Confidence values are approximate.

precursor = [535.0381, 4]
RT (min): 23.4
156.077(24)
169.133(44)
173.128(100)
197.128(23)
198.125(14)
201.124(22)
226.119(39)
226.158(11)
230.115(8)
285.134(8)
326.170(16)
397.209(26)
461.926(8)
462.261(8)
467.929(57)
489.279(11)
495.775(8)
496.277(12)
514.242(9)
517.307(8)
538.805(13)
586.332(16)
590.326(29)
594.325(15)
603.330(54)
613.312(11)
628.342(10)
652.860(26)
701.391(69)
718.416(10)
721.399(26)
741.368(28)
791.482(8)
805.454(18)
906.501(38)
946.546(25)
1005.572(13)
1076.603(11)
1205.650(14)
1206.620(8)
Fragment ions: 156.08: y1; 230.12: b2; 514.24: b4; 586.33: y10^2+; 613.31: b5; 721.40: y6; 741.37: b6; 946.55: y8
Sequences that fit:
* TQFHVQPQPQPKPQVQLH	highly likely, 90%
Elemental formula: C97H149N29O26
Theoretical neutral mass: 2136.1229 Da
Precursor mass error: +0.2 ppm
Bonds covered: 8 of 17
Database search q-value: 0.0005
Residues whose order the peaks leave open: T1-Q2, F3-H4, P7-Q8, P9-Q10, P11-K12, P13-L17
Probably co-isolated: TVPVEAVTSKTSNIR, charge 3, m/z 534.63; its peaks: 201.12: b2; 489.28: y4; 590.33: y5; 718.42: y6; 805.45: y7; 906.50: y8; 1005.57: y9; 1076.60: y10; 1205.65: y11

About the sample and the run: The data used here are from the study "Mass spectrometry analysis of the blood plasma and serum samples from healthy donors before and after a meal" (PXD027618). The biological source of the sample is Homo sapiens. Recorded for this sample: material: blood serum; clinical group: healthy; extract: endogenous peptides (below 10 kDa ultrafiltrate, C18 desalted). Digestion enzyme: none used. Instrument = Q Exactive HF.